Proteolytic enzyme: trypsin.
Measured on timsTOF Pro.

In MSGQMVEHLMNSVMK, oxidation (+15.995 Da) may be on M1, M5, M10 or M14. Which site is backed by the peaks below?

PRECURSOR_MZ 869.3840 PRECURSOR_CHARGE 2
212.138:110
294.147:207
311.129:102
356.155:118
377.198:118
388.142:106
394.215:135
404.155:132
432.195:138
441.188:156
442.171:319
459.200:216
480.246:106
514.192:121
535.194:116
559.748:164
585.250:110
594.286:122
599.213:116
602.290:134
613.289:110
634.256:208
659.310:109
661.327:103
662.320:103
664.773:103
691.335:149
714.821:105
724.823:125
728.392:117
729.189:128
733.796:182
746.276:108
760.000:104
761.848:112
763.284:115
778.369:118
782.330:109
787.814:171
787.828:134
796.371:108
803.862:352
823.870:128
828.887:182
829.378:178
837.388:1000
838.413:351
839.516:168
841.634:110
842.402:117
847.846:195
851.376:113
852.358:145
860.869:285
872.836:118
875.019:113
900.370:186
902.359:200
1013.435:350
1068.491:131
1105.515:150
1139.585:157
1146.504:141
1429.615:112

ion(s): y2 at 294.147, y4 at 480.246 and y5 at 594.286 | fits: M14 | does not fit: M10. For b6 at 634.256, y7 at 838.413 and b9 at 1013.435, M14 gives a match and placement on M5 gives none. Evidence: y14++ at 803.862, y7 at 838.413 and b9 at 1013.435. Fits M14. Does not fit M1. The modification lies on M14, hence MSGQMVEHLMNSVM(ox)K.

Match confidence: confident, 99%
Interpreted peaks: 294.147 -> y2 | 404.155 -> b4 | 442.171 -> b8-NH3++ | 480.246 -> y4 | 535.194 -> b5 | 594.286 -> y5 | 602.290 -> y10++ | 634.256 -> b6 | 659.310 -> y11-NH3++ | 661.327 -> y6-CH4SO | 664.773 -> b12-NH3++ | 746.276 -> b7-NH3 | 787.828 -> b14-NH3++ | 803.862 -> y14++ | 837.388 -> precursor-CH4SO++ | 838.413 -> y7 | 860.869 -> precursor-NH3++ | 900.370 -> b8 | 1013.435 -> b9